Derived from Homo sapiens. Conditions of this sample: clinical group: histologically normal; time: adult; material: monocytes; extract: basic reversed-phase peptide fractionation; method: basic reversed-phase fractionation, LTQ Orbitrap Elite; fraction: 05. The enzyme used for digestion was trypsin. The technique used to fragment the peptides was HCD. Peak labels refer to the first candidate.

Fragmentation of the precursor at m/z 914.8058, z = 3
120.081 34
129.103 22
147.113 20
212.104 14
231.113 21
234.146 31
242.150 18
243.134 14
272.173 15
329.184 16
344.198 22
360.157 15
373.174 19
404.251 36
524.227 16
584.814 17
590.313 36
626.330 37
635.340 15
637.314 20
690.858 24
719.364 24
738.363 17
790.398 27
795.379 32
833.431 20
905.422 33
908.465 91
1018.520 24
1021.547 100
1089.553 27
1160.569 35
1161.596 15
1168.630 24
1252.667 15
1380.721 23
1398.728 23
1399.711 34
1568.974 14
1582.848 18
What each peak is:
  120.08 immonium F
  129.10 y1-H2O
  147.11 y1
  212.10 a2
  234.15 y2
  243.13 internal EL
  404.25 y4
  524.23 b4
  584.81 b10++
  590.31 y6
  626.33 b11-H2O++
  635.34 b11++
  637.31 b5
  690.86 b12-H2O++
  719.36 y7
  738.36 b6
  790.40 y8
  795.38 b7
  905.42 y9
  908.47 b8
  1018.52 y10
  1021.55 b9
  1089.55 y11
  1160.57 y12
  1168.63 b10
  1380.72 b12-H2O
  1398.73 b12
  1582.85 b14
Putative peptide: (-17.03)-QQHFLTGLLFTELAAALDAEGEGISK [0.99]
PTMs: cyclisation to pyroglutamate on the N-terminus
Formula: C124H192N30O40
From protein: Dedicator of cytokinesis protein 8 (DOCK8, Q8NF50)
Protein positions: 1155-1180
Species: Homo sapiens
Precursor neutral mass: 2741.396 Da
Residues the ladder does not order: Q1-F4, L13-A14, G21-E22, G23-I24